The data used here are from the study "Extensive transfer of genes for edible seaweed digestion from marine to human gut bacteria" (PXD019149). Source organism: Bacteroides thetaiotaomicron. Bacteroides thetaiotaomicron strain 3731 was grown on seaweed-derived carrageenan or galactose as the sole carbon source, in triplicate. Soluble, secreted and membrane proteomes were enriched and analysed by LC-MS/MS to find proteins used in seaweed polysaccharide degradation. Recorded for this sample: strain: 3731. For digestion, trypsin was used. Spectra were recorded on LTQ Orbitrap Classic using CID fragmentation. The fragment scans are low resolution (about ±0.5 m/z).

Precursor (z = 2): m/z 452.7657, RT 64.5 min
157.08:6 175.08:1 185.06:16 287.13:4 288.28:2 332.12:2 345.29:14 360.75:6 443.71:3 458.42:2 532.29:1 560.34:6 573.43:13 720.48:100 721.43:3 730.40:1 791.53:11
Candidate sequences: {"IAFDLGLR": "firm"}
Modified residues: none; Elemental formula: C42H69N11O11; Calculated mass: 903.5178 Da; Precursor mass error: -1.1 ppm; Intensity explained: 95%; Bond coverage: 6 of 7; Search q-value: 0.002; Neutral mass: 903.517 Da
Peak identities:
y2 288.28
y3 345.29
y5 573.43
y5(2+) 287.13
y6 720.48
y6(2+) 360.75
y7 791.53
b2 185.06
b3 332.12
b5 560.34
b7 730.40
precursor-18(2+) 443.71
y6 iso1 721.43